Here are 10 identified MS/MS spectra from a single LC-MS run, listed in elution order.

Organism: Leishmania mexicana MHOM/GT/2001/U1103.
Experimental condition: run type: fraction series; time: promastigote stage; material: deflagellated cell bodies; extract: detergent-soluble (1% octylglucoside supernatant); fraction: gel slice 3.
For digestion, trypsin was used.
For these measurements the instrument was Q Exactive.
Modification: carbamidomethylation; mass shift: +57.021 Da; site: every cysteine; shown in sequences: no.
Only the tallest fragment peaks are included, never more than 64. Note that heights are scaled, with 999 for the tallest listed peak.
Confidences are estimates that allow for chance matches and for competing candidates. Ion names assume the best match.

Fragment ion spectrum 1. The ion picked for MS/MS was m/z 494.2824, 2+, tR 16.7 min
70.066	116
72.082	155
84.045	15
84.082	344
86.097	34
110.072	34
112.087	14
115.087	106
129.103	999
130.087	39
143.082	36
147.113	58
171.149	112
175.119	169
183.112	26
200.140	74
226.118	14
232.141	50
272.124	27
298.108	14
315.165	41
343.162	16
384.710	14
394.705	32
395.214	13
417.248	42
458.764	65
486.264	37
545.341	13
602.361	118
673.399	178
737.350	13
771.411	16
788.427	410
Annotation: 84.045: Imm-E-H2O, 84.082: Imm-K-NH3, 86.097: Imm-L/I, 112.087: Imm-R-NH3, 175.119: y1, 183.112: b2-NH3, 200.140: b2, 315.165: b3, 417.248: y3, 458.764: y8 2+, 545.341: y4, 602.361: y5, 673.399: y6, 788.427: y7
First choice: AKDAGKLER
Certainty: very strong, 99%
PTMs: none
Chemical formula: C41H74N14O14
Theoretical neutral mass: 986.5509 Da
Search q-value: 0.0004
Protein match: Intraflagellar transport protein IFT88 (LMXM_27_1130, E9AZ16)
Residues whose order the peaks leave open: L7-E8

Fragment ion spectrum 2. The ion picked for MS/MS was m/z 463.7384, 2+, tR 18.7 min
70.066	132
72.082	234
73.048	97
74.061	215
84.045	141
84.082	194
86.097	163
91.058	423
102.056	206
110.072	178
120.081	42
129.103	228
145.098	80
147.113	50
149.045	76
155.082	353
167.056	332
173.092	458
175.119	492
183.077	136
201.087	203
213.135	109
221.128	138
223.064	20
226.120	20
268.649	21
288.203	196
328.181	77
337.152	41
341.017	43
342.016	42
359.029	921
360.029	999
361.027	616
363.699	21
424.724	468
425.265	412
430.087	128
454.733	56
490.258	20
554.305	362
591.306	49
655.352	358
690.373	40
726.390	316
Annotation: 74.061: Imm-T, 84.045: Imm-E-H2O, 86.097: Imm-L/I, 102.056: a1, 110.072: Imm-H, 173.092: a2, 175.119: y1, 183.077: b2-H2O, 201.087: b2, 268.649: y4-H2O 2+, 288.203: y2, 328.181: y5 2+, 363.699: y6 2+, 425.265: y3, 454.733: parent-H2O 2+, 554.305: y4, 655.352: y5, 726.390: y6
First choice: EAATEHIR
Certainty: very strong, 99%
PTMs: none
Chemical formula: C38H63N13O14
Theoretical neutral mass: 925.4617 Da
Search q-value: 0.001
Protein match: NADPH--hemoprotein reductase (LMXM_28_1240, E9AZU3)
Residues whose order the peaks leave open: E1-A2

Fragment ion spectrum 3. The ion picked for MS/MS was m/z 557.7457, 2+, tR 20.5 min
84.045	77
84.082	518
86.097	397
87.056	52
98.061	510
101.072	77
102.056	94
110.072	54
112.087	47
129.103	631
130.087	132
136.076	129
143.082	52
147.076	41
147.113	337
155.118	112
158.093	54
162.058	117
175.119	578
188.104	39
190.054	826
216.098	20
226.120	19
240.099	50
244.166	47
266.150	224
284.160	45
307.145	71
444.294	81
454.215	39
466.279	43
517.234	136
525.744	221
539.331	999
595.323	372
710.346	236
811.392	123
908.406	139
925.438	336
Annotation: 84.045: Imm-E-H2O, 84.082: Imm-K-NH3, 87.056: Imm-N, 102.056: Imm-E, 112.087: Imm-R-NH3, 129.103: y1-H2O, 130.087: y1-NH3, 136.076: Imm-Y, 147.113: y1, 162.058: a1, 190.054: b1, 240.099: b2-CH4SO, 454.215: y7-H2O 2+, 466.279: y3, 525.744: parent-CH4SO 2+, 595.323: y4, 710.346: y5, 811.392: y6, 908.406: y7-NH3, 925.438: y7
First choice: [Acetyl]-M[Oxidation]NTDERYK
Certainty: very strong, 99%
PTMs: acetylation on the N-terminus and oxidation on M1
Chemical formula: C45H71N13O18S
Theoretical neutral mass: 1113.4761 Da
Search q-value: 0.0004
Protein match: tyrosine--tRNA ligase (LMXM_14_1370, E9APY5)
Residues whose order the peaks leave open: R6-Y7

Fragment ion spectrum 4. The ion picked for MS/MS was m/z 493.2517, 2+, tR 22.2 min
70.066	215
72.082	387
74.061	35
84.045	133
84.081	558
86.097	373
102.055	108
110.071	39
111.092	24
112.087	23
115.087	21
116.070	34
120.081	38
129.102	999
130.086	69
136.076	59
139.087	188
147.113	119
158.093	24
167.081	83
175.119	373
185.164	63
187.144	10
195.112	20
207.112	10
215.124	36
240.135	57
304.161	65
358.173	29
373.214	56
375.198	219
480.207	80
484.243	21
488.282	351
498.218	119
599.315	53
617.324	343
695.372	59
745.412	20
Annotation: 84.045: a1, 84.081: Imm-K-NH3, 86.097: Imm-L/I, 102.055: Imm-E, 112.087: Imm-R-NH3, 158.093: y1-NH3, 175.119: y1, 304.161: y2, 358.173: y3-NH3, 373.214: y6 2+, 375.198: y3, 480.207: b4-H2O, 484.243: parent-H2O 2+, 488.282: y4, 498.218: b4, 599.315: y5-H2O, 617.324: y5, 745.412: y6
First choice: [Gln->pyro-Glu]-QEKELAER
Certainty: very strong, 99%
PTMs: cyclisation to pyroglutamate on the N-terminus
Chemical formula: C41H68N12O16
Theoretical neutral mass: 984.4876 Da
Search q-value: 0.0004
Protein match: Uncharacterized protein (LMXM_23_0640, E9AW79)
Residues whose order the peaks leave open: Q1-E2

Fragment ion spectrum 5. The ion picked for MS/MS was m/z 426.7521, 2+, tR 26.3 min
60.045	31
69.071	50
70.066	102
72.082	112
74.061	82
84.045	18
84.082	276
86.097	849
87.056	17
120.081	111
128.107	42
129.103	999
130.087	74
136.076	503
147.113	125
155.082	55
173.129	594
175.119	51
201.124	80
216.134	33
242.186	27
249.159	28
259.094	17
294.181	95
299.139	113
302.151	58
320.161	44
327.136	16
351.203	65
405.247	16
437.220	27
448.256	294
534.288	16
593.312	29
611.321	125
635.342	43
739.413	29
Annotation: 70.066: Imm-P, 84.082: Imm-K-NH3, 86.097: Imm-L/I, 120.081: Imm-F, 129.103: y1-H2O, 130.087: y1-NH3, 136.076: Imm-Y, 147.113: y1, 155.082: internal PG, 242.186: b2, 294.181: y2, 302.151: internal PGF, 351.203: y3, 405.247: b3, 448.256: y4, 611.321: y5, 739.413: y6
First choice: IKYPGFK
Certainty: very strong, 99%
PTMs: none
Chemical formula: C43H65N9O9
Theoretical neutral mass: 851.4905 Da
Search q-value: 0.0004
Protein match: Uncharacterized protein (LMXM_17_0010, E9ARC2)
Residues whose order the peaks leave open: none

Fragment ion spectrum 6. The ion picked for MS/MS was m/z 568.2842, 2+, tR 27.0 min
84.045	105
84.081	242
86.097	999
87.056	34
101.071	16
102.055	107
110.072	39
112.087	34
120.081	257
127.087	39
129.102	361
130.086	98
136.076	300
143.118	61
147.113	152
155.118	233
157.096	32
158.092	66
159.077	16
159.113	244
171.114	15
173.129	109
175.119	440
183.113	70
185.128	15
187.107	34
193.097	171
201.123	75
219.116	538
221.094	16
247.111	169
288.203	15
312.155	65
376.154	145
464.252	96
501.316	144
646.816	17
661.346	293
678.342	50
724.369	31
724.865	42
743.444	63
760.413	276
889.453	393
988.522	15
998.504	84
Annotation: 84.045: Imm-E-H2O, 86.097: Imm-L/I, 102.055: Imm-E, 112.087: Imm-R-NH3, 129.102: internal GV-CO, 157.096: internal GV, 158.092: y1-NH3, 175.119: y1, 183.113: b2-CH4SO, 219.116: a2, 247.111: b2, 288.203: y2, 312.155: b3-CH4SO, 376.154: b3, 501.316: y5, 661.346: y6, 760.413: y7, 889.453: y8, 988.522: y9
First choice: M[Oxidation]VEVCGGVIR
Certainty: very strong, 99%
PTMs: oxidation on M1
Chemical formula: C46H82N14O15S2
Theoretical neutral mass: 1134.5526 Da
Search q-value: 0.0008
Residues whose order the peaks leave open: G6-V8

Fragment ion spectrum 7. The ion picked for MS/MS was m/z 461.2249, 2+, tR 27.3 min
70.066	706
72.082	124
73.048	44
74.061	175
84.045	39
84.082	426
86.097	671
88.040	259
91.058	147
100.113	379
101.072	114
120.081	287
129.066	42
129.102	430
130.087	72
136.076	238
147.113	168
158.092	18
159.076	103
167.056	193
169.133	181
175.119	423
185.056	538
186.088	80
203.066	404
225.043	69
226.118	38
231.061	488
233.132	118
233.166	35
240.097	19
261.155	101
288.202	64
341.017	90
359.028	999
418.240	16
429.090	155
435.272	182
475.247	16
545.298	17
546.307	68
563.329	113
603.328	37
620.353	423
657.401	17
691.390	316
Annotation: 84.045: Imm-Q-NH3, 86.097: Imm-L/I, 88.040: a1, 101.072: Imm-Q, 120.081: Imm-F, 158.092: y1-NH3, 175.119: y1, 203.066: a2, 231.061: b2, 288.202: y2, 418.240: y3-NH3, 435.272: y3, 546.307: y4-NH3, 563.329: y4, 603.328: y5-NH3, 620.353: y5, 691.390: y6
First choice: DDAGQFLR
Certainty: very strong, 99%
PTMs: none
Chemical formula: C39H60N12O14
Theoretical neutral mass: 920.4352 Da
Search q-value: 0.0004
Protein match: Pyruvate, phosphate dikinase (LMXM_11_1000, E9ANP4)
Residues whose order the peaks leave open: none

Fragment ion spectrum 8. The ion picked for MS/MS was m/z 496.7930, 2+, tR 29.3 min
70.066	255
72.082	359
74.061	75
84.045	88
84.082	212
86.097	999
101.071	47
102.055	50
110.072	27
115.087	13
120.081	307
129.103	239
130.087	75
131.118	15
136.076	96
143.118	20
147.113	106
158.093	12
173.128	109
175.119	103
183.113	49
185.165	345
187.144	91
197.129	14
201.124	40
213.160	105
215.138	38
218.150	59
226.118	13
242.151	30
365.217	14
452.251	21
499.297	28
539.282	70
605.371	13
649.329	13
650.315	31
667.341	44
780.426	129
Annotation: 72.082: Imm-V, 84.045: Imm-Q-NH3, 84.082: Imm-K-NH3, 86.097: Imm-L/I, 101.071: Imm-Q, 120.081: Imm-F, 129.103: y1-H2O, 130.087: y1-NH3, 147.113: y1, 185.165: a2, 201.124: y2-NH3, 213.160: b2, 218.150: y2, 242.151: internal LQ, 365.217: y3, 452.251: y4, 539.282: y5, 649.329: y6-H2O, 650.315: y6-NH3, 667.341: y6, 780.426: y7
First choice: LVLQSSFAK
Certainty: very strong, 99%
PTMs: none
Chemical formula: C46H77N11O13
Theoretical neutral mass: 991.5702 Da
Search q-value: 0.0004
Protein match: ATP-dependent DEAD/H RNA helicase (LMXM_22_1500, E9AVY2)
Residues whose order the peaks leave open: L1-V2

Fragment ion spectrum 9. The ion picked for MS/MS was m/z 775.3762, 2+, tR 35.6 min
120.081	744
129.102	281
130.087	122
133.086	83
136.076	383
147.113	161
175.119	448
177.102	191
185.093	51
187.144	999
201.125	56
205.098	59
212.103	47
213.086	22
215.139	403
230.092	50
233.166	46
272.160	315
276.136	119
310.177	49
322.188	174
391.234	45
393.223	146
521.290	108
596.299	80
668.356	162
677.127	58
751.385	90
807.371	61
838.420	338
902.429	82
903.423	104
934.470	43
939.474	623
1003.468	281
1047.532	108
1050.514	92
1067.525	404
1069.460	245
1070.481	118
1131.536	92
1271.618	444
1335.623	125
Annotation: 120.081: Imm-F, 175.119: y1, 177.102: internal GF-CO, 187.144: a2, 205.098: internal GF, 215.139: b2, 272.160: b3, 276.136: internal FQ, 322.188: y2, 393.223: y3, 521.290: y4, 668.356: y5, 751.385: y6-CH4SO, 838.420: y7-CH4SO, 902.429: y7, 939.474: y8-CH4SO, 1003.468: y8, 1067.525: y9-CH4SO, 1131.536: y9, 1271.618: y11-CH4SO, 1335.623: y11
First choice: TLGFQTSM[Oxidation]FQAFR
Certainty: very strong, 99%
PTMs: oxidation on M8
Chemical formula: C70H104N18O20S
Theoretical neutral mass: 1548.7395 Da
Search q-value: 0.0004
Protein match: Chloride channel protein (LMXM_04_1000, E9AK82)
Residues whose order the peaks leave open: T1-L2, S7-M8

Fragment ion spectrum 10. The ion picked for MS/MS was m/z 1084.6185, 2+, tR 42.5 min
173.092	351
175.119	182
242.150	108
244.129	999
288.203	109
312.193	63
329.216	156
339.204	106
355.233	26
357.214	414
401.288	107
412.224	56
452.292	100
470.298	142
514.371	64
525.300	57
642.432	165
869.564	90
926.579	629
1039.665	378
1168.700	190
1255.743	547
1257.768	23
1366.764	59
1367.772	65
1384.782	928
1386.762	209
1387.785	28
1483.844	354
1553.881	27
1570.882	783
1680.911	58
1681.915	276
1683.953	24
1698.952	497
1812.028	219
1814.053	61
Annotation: 173.092: b2, 175.119: y1, 242.150: internal LQ, 244.129: b3, 288.203: y2, 329.216: a4, 339.204: b4-H2O, 355.233: internal LLQ, 357.214: b4, 401.288: y3, 452.292: b5-H2O, 470.298: b5, 514.371: y4, 642.432: y5, 869.564: y7, 926.579: y8, 1039.665: y9, 1168.700: y10, 1255.743: y11, 1366.764: y12-H2O, 1367.772: y12-H2O iso1, 1384.782: y12, 1483.844: y13, 1570.882: y14, 1681.915: y15-NH3, 1698.952: y15, 1812.028: y16
First choice: TAALLQSVESELGNIQLILR
Certainty: very strong, 99%
PTMs: none
Chemical formula: C95H166N26O31
Theoretical neutral mass: 2167.2212 Da
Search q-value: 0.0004
Protein match: P-type H(+)-exporting transporter (LMXM_18_1510, E9ART5)
Residues whose order the peaks leave open: T1-A2, N14-I15